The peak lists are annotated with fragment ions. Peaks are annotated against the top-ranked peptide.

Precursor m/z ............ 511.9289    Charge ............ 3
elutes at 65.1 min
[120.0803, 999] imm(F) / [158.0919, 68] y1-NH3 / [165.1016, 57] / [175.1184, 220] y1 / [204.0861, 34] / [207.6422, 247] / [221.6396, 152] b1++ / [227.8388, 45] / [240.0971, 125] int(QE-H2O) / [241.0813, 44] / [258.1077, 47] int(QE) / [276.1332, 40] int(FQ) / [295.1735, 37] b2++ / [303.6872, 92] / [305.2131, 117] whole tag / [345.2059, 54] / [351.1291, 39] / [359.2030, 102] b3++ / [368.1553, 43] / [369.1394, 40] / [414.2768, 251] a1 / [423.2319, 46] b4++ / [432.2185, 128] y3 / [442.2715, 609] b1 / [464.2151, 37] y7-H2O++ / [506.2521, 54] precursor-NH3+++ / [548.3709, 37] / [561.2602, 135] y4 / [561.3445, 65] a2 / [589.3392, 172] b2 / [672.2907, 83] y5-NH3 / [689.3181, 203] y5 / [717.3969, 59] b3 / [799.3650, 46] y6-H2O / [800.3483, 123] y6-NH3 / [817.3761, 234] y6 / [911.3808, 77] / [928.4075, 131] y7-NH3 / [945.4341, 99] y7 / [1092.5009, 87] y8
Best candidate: [+304.2071]-HFQQQEQER
Confidence: firm, 99%
Also possible: none found
Molecular formula: C59[13C]7H101N19[15N]2O21
Calculated mass: 1532.7656 Da
Matched intensity: 85%
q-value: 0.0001
Species: Homo sapiens

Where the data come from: Organism of origin: Homo sapiens. Experimental condition: method: TMTpro 18-plex, Orbitrap HCD MS2. The digestion used trypsin. MS/MS fragmentation: HCD.